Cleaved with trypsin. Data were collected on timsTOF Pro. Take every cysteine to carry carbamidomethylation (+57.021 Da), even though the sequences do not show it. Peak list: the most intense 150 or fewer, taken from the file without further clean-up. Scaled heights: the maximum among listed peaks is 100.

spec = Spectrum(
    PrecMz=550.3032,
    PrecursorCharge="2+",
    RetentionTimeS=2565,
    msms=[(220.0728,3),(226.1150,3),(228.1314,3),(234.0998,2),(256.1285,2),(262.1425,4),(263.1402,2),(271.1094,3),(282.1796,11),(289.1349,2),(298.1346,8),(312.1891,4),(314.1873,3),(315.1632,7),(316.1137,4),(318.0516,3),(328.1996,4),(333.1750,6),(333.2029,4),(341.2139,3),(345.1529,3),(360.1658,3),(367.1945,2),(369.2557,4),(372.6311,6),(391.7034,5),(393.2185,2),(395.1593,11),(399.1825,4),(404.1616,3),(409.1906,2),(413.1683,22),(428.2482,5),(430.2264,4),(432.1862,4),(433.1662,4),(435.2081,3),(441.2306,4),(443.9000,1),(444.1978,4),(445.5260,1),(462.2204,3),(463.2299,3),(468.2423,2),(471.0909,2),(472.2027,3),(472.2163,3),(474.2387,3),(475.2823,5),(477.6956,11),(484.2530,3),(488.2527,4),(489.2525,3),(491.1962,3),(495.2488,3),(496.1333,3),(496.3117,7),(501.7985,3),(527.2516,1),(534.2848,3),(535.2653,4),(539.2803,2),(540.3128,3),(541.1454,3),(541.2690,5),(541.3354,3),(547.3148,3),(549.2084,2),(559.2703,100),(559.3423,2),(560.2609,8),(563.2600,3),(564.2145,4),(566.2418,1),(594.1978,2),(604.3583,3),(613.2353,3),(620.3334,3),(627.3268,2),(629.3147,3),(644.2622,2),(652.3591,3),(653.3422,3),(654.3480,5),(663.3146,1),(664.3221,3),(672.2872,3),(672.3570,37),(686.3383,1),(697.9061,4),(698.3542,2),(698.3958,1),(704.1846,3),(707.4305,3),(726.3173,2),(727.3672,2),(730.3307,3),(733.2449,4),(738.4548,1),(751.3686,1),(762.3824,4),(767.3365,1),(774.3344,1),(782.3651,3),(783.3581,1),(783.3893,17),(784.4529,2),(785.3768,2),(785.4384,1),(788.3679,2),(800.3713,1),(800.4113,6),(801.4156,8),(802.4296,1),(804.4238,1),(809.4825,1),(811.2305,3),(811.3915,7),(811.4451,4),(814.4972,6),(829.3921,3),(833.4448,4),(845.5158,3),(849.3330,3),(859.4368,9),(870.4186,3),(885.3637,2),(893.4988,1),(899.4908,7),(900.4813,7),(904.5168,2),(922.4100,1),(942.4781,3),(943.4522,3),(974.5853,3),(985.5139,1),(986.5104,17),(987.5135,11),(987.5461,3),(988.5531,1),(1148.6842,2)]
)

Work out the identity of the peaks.
262.1425  y2
333.1750  y3
462.2204  y4
559.2703  y5
672.3570  y6
800.4113  y7
899.4908  y8
986.5104  y9
428.2482  b4
541.3354  b5
315.1632  y3-H2O
541.2690  y5-H2O
654.3480  y6-H2O
783.3893  y7-NH3
391.7034  y7-H2O++
282.1796  b3-H2O
316.1137  internal-EAD
413.1683  internal-PEAD
468.2423  internal-QIPE
987.5135  y9 M+1

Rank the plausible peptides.
ISVQIPEADK
ID confidence: 99%
Not ruled out: nothing close

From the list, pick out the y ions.
y2, y3, y4, y5, y6, y7, y8 and y9.